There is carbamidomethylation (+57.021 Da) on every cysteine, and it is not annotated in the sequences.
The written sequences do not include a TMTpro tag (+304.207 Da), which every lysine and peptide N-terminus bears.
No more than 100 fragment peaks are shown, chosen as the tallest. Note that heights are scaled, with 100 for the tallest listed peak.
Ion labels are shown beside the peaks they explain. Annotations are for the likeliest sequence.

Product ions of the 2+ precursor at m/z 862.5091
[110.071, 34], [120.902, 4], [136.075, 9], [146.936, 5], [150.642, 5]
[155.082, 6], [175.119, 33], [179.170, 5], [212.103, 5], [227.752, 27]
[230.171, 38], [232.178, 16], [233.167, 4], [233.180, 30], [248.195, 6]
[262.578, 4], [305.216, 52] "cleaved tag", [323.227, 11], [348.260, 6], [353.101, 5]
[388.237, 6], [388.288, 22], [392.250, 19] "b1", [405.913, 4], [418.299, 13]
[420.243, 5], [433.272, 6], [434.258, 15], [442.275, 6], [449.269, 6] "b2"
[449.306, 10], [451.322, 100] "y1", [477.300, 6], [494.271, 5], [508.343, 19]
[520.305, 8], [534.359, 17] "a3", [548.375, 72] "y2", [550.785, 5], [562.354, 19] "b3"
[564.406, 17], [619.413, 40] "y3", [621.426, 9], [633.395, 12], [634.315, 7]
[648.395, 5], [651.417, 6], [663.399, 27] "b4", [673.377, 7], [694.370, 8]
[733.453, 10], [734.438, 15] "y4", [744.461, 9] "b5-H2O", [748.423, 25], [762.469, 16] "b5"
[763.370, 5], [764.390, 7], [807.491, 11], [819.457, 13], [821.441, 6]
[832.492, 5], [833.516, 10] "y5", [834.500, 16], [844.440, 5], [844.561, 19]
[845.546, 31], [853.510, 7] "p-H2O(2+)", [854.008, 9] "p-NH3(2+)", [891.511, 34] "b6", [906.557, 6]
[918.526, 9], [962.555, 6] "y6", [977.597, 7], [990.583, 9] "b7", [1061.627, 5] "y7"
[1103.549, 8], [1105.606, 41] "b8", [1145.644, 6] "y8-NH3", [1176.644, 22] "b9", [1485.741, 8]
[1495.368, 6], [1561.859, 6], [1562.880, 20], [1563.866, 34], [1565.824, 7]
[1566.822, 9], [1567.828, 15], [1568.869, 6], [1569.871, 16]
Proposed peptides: {"SGLTVEVDAPK": "confident"}
PTMs: only the fixed ones | Molecular formula: C64[13C]14H132N14[15N]4O24 | Calculated monoisotopic mass: 1723.0013 Da | Precursor mass error: +1.4 ppm | Backbone bonds with an ion: 10 of 10 | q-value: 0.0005 | Source protein: Keratin, type I cytoskeletal 18 (KRT18, P05783) | Position in protein: 231-241 | Protein's organism: Homo sapiens | Termini: one end was not made by the enzyme | Residues the ladder does not order: none

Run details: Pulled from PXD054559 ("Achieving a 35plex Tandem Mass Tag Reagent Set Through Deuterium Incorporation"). Organism of origin: Homo sapiens. Protein digestion was performed with trypsin. Which fragmentation method? HCD.